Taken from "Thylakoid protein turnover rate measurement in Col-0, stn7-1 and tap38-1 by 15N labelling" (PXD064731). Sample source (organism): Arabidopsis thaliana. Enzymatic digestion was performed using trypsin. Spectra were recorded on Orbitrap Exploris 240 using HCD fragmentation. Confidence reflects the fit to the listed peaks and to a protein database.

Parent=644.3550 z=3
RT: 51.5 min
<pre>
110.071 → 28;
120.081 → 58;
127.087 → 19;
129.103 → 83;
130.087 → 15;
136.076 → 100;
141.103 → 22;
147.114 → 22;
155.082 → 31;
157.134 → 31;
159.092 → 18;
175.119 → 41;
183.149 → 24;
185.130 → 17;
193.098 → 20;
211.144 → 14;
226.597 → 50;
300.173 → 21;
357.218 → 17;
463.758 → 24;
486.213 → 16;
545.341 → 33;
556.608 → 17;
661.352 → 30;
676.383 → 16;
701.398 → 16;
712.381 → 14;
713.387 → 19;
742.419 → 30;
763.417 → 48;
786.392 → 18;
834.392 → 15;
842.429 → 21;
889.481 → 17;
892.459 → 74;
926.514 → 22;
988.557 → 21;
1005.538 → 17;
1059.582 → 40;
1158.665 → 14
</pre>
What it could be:
  KRDEIVNAIESMTVIGR: probable
Mods: none
Molecular formula: C81H143N25O27S
Matched intensity: 24%
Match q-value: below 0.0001
Marked peaks: 175.12 -> y1, 545.34 -> y5, 676.38 -> y6, 763.42 -> y7, 892.46 -> y8, 1005.54 -> y9, 926.51 -> b8, 463.76 -> b8²⁺